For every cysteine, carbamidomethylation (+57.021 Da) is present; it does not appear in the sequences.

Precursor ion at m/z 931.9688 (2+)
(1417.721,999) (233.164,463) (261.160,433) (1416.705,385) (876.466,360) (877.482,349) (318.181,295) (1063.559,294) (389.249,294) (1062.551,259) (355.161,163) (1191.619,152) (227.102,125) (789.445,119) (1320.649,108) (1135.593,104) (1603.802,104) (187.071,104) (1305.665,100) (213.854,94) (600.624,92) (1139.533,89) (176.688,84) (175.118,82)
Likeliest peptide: FLGEPEQWSTAIDTLR
Match probability: 99%
Theoretical neutral mass: 1861.9210 Da | Matched intensity: 60% | Bond coverage: 8 of 15 | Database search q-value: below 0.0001 | Protein: Threonine--tRNA ligase (thrS, A0AAD3X8C7) | Position in protein: 444-459 | Observed mass: 1861.923 Da
Assigned peaks: 175.118 (y1) | 187.071 (int(GE)) | 227.102 (int(EP)) | 233.164 (a2) | 261.160 (b2) | 318.181 (b3) | 355.161 (int(PEQ)) | 389.249 (y3) | 789.445 (y7) | 876.466 (y8) | 1062.551 (y9) | 1063.559 (y9 isotope) | 1416.705 (y12)

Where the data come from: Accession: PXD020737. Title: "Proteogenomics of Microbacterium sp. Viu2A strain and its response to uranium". The biological source of the sample is Microbacterium sp. Conditions of this sample: strain: Viu2A. For digestion, trypsin was used. Spectrometer: Q Exactive HF.